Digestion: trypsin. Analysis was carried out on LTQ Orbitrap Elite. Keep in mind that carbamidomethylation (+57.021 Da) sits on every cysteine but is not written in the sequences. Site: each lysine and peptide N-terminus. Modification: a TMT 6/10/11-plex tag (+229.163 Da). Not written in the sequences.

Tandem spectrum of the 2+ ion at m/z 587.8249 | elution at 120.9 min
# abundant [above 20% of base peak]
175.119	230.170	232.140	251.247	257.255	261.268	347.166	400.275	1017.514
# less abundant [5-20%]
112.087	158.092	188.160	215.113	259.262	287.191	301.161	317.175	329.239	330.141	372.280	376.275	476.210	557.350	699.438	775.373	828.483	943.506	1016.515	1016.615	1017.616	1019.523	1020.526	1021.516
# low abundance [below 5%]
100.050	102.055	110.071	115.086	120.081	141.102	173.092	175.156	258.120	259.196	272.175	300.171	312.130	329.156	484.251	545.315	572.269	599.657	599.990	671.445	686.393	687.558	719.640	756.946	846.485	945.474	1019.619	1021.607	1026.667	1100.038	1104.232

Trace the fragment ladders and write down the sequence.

A precursor at m/z 587.8249 with charge 2+ means a neutral mass of 1173.635 Da.

Reading the y ions from the C-terminus, with water plus a proton (19.018) as the start:
y1 175.119: +156.101 = R
y2 232.140: +57.021 = G
y3 347.166: +115.026 = a gap consistent with D
y4 476.210: +129.044 = E
y6 775.373: +299.163 = possibly L/I + W
Last y ion to whole peptide (MH+): 399.27 = possibly A + V, or G + L/I, after taking off the terminal +229.16

Start at 1.007 (a proton) and follow the b series from the N-terminus:
b1 287.191: +286.184 = G with the terminal +229.16
b2 400.275: +113.084 = L/I
b4 699.438: +299.163 = possibly L/I + W
b5 828.483: +129.045 = E
b6 943.506: +115.023 = a gap consistent with D
MH+ - H2O - last b ion: 213.13 = possibly G + R, or N + V

Together the steps give GL(299.163 Da)E(115.023 Da)GR, with each open stretch written as its mass. L is written for L/I.

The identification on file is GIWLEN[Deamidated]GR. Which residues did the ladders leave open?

WL accounts for the 299.163 gap (calc. 299.163).
N[Deamidated] accounts for the 115.023 gap (calc. 115.027).
Peptide mass: 1173.635 Da (calculated).

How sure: 0.99
Peak identities: 175.119 y1 +R, 232.140 y2 +G, 347.166 y3 +N[Deamidated], 476.210 y4 +E, 775.373 y6 +WL, 287.191 b1 +G, 400.275 b2 +I, 699.438 b4 +WL, 828.483 b5 +E, 943.506 b6 +N[Deamidated], 158.092 y1-17, 215.113 y2-17, 329.156 y3-18, 330.141 y3-17, 572.269 y5-17, 259.196 a1, 372.280 a2, 671.445 a4, 102.055 Imm-E, 112.087 Imm-R-17, 230.170 whole tag